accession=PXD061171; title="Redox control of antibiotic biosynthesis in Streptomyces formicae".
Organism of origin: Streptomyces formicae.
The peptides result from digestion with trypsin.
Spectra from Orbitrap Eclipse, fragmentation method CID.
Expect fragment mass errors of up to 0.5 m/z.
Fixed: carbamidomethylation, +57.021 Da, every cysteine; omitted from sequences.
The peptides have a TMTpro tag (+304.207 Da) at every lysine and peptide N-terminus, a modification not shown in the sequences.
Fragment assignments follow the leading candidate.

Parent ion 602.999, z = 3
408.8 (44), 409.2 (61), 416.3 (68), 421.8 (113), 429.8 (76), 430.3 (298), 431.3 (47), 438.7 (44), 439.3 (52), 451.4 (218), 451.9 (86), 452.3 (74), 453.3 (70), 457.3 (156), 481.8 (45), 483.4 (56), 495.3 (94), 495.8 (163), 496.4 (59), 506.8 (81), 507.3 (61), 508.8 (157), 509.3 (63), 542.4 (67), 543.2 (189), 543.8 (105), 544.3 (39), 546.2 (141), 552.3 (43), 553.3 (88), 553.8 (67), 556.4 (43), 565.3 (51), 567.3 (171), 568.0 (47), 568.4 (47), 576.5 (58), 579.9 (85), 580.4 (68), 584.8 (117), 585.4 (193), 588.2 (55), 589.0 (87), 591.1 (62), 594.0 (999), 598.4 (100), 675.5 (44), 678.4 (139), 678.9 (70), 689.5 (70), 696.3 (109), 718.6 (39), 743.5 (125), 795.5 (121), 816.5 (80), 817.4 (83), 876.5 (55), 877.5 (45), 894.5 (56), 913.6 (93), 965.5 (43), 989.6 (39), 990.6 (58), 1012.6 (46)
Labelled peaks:
430.3  y4
431.3  y4+i
483.4  y9^2
506.8  b7^2
567.3  y5
678.4  y6-H2O
689.5  b10^2
696.3  y6
743.5  b4
795.5  y7
876.5  y8-H2O
894.5  y8
913.6  b6
965.5  y9
1012.6  b7
Proposed sequence: SFGFVAVVEHPTGR
Certainty: very strong, 99%
PTMs: only the fixed ones
Elemental formula: C77[13C]7H128N20[15N]2O22
Share of listed intensity explained: 24%
Organism: Streptomyces formicae
Observed mass: 1805.975 Da
Order not shown by the fragments: S1-F4, P11-R14